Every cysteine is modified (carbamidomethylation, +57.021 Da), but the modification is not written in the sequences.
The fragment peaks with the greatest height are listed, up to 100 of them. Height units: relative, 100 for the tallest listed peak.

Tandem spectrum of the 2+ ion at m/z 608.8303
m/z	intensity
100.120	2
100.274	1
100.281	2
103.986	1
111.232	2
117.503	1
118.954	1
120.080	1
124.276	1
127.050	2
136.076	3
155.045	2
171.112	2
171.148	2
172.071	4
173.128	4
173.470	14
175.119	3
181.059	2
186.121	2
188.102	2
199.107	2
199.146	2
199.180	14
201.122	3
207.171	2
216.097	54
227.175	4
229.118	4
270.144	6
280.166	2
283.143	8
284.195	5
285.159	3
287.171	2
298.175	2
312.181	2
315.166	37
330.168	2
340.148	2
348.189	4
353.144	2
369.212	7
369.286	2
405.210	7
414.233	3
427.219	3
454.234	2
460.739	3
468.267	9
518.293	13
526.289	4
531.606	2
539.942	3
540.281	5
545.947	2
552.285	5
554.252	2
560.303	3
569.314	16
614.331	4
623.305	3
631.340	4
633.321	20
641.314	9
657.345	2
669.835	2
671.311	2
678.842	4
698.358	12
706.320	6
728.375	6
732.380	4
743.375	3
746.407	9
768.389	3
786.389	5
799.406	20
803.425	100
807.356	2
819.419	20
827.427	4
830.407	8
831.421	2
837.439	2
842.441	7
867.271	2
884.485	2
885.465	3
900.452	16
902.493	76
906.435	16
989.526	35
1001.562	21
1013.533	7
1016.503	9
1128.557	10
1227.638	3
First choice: TNVVGIDLGNSK
Chance of being right: 99%
Could also be: none
Molecular formula: C51H89N15O19
Theoretical neutral mass: 1215.6459 Da
Precursor mass error: +0.1 ppm
Intensity explained: 48%
Protein: Heat shock protein Pss1 (pss1, B6K708)
Location: 5-16
Taxon: Schizosaccharomyces japonicus
Matched peaks:
y3: 348.189
y4: 405.210
y5: 518.293
y6: 633.321
y7: 746.407
y8: 803.425
y9: 902.493
y10: 1001.562
b2: 216.097
b3: 315.166
b4: 414.233
y9-H2O: 884.485
y9-NH3: 885.465
b5-NH3: 454.234
a2: 188.102
a3: 287.171
int(GI): 171.112
int(VV-CO): 171.148
int(VV): 199.146
int(ID-CO): 201.122
int(ID): 229.118
Apparently also in the isolation window: GNPTVEVDLTTETGVHR (3+), giving b2 172.071, y1 175.119, y4 468.267, y5 569.314, y6 698.358, y7 799.406, y8 900.452, y9 1013.533, y10 1128.557, y11 1227.638

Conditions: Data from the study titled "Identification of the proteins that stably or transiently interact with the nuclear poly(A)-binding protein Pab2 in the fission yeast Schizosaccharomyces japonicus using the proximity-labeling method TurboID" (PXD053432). The origin of the sample is Schizosaccharomyces japonicus. Recorded for this sample: material: vegetative cells; genotype: Pab2-TurboID fusion; treatment: bait: Pab2-TurboID proximity labeling; extract: streptavidin enrichment of biotinylated proteins. Digested with trypsin. Which instrument and fragmentation? Orbitrap Fusion and HCD.